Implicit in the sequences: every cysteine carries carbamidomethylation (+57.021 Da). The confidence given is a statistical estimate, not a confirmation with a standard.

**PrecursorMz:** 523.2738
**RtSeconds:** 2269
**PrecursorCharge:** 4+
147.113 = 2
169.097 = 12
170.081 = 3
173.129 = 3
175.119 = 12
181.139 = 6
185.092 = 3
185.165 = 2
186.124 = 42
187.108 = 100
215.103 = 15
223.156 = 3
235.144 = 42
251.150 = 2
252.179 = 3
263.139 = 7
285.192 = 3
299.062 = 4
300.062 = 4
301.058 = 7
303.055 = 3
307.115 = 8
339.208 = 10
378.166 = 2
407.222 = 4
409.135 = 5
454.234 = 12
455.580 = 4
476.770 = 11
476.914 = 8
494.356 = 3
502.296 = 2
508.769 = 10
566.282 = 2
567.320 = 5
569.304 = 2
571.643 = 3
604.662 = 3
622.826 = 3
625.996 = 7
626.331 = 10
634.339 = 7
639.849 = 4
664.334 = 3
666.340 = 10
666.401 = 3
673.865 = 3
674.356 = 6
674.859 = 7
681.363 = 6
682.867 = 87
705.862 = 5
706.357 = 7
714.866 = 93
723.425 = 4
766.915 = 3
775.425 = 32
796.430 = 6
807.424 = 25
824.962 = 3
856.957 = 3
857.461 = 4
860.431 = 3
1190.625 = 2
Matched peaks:
175.119,y1
860.431,y7
508.769,y8^2
566.282,y9^2
622.826,y10^2
666.340,y11^2
714.866,y12^2
476.914,y12^3
807.424,y14^2
856.957,y15^2
571.643,y15^3
625.996,y16^3
215.103,b2
378.166,b3
796.430,y7-64
476.770,y8-64^2
634.339,y11-64^2
682.867,y12-64^2
705.862,y12-18^2
706.357,y12-17^2
775.425,y14-64^2
824.962,y15-64^2
187.108,a2
185.092,internal-PS
186.124,internal-GK
235.144,internal-VY-28
263.139,internal-VY
285.192,internal-VGK
569.304,internal-PSLDR
626.331,y16^3+i
857.461,y15^2+i
Rank 1: DVYVGKPSLDRPIQAM[+15.9949]ER
Confidence: 99%
Elemental formula: C90H148N26O29S; Theoretical neutral mass: 2089.0626 Da; Precursor mass error: +1.7 ppm; Share of listed intensity explained: 79%; Bonds covered: 10 of 17; Order not shown by the fragments: D1-V2, G5-K6, P12-E17

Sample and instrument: The sample was sourced from Homo sapiens. The sample: strain: MDA-MB-231; material: conditioned medium (secretome); method: SILAC, Q Exactive. The digesting enzyme was trypsin. Fragmentation: HCD.